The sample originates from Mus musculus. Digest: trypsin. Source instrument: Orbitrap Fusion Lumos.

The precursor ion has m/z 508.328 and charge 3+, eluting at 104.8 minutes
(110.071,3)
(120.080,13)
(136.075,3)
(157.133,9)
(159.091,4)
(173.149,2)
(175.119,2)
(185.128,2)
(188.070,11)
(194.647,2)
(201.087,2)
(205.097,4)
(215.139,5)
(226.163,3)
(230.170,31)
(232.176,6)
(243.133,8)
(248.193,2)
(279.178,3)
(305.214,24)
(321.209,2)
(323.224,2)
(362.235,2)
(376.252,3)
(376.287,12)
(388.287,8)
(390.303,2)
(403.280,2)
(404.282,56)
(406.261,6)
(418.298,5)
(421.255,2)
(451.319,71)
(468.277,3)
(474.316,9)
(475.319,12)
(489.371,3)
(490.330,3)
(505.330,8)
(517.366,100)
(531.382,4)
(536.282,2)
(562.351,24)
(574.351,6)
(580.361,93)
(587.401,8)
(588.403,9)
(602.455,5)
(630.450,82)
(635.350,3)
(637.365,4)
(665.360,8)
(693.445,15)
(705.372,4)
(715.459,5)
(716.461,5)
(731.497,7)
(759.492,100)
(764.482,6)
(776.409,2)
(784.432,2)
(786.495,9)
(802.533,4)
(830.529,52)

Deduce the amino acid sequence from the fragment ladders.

The neutral mass is 1521.962 Da for the 3+ precursor at m/z 508.328.

Reading from the C-terminal end, the y series starts at water plus a proton (19.018):
y1 451.319: +432.301 = K(+304.21)
y2 580.361: +129.042 = E
y3 693.445: +113.084 = L/I
y4 764.482: +71.037 = A
MH+ exceeds the last y ion by 758.49, corresponding to a gap (residues unknown)

b ions read from the N-terminal end; the starting point is a proton (1.007):
b1 404.282: +403.275 = V with the terminal +304.21
b2 517.366: +113.084 = L/I
b3 630.450: +113.084 = L/I
b4 759.492: +129.042 = E
b5 830.529: +71.037 = A
Final b -> MH+ less water: 674.43 = a gap (residues unknown)

Peptide matched to the spectrum: [+304.2071]-VLLEAIEK[+304.2071], computed mass 1521.963 Da. The steps do not tell L from I, so the letters chosen there are not shown by the ladders.

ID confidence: very strong
Ion assignments: {"451.319": "y1", "226.163": "y1^2", "580.361": "y2", "693.445": "y3", "764.482": "y4", "404.282": "b1", "517.366": "b2", "630.450": "b3", "759.492": "b4", "830.529": "b5", "562.351": "y2-H2O", "376.287": "a1", "489.371": "a2", "602.455": "a3", "731.497": "a4", "802.533": "a5", "157.133": "internal AI-CO", "185.128": "internal AI", "201.087": "internal EA", "215.139": "internal LE-CO", "243.133": "internal LE", "305.214": "cleaved tag"}